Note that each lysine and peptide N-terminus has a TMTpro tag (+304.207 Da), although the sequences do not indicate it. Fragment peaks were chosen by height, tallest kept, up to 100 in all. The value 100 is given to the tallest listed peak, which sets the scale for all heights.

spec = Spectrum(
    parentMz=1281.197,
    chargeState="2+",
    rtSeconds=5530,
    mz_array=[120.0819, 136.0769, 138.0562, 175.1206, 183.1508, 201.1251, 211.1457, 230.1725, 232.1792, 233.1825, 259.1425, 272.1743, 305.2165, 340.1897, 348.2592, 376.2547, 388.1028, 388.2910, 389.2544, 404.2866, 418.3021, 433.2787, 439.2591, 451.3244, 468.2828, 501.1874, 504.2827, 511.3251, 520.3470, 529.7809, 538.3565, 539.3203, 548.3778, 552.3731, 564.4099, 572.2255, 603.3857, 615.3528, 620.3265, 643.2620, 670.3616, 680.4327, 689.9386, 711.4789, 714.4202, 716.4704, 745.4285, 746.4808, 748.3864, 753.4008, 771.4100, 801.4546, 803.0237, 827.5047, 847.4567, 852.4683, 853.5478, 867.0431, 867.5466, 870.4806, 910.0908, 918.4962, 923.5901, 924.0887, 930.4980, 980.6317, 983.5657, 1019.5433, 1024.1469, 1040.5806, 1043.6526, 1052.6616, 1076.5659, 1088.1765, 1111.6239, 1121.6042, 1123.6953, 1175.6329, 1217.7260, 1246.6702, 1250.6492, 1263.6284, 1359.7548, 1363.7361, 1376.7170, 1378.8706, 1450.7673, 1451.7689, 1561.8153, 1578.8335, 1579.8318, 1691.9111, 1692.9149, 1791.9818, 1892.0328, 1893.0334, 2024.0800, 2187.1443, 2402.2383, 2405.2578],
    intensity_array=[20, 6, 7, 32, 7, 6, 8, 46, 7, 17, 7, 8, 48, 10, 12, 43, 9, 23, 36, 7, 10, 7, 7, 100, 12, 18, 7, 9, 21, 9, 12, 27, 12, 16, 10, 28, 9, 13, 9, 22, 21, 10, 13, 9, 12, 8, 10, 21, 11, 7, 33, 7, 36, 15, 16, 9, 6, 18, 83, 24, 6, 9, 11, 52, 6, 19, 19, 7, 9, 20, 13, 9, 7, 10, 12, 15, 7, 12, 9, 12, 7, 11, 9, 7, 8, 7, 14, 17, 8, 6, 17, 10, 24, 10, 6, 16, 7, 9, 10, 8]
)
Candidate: AYMTVLQSIENYVQIDITR - confident
Modifications: only the fixed ones
Formula: C108[13C]7H186N26[15N]2O35S
Intensity explained: 28%
Cleavages seen: 14 of 18
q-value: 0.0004
From protein: Nck-associated protein 1 (Nckap1, P28660)
Position in protein: 745-763
Organism: Mus musculus
Residues the ladder does not order: N11-V13, Q14-I15, I17-T18
What each peak is: Y immonium 136.0769; y1+ 175.1206; y2-NH3+ 259.1425; intact tag 305.2165; a1+ 348.2592; b1+ 376.2547; y3+ 389.2544; y4+ 504.2827; a2+ 511.3251; b2+ 539.3203; b3+ 670.3616; y6+ 745.4285; b4-H2O+ 753.4008; b4+ 771.4100; b5-H2O+ 852.4683; b5+ 870.4806; b6+ 983.5657; b7+ 1111.6239; y9+ 1121.6042; y10+ 1250.6492; y11+ 1363.7361; y12+ 1450.7673; y12+ M+1 1451.7689; y13+ 1578.8335; y14+ 1691.9111; y16+ 1892.0328

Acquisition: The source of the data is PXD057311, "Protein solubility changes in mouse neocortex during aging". Biological source: Mus musculus. Protease: trypsin. MS2 spectra: HCD, acquired on Orbitrap Exploris 480.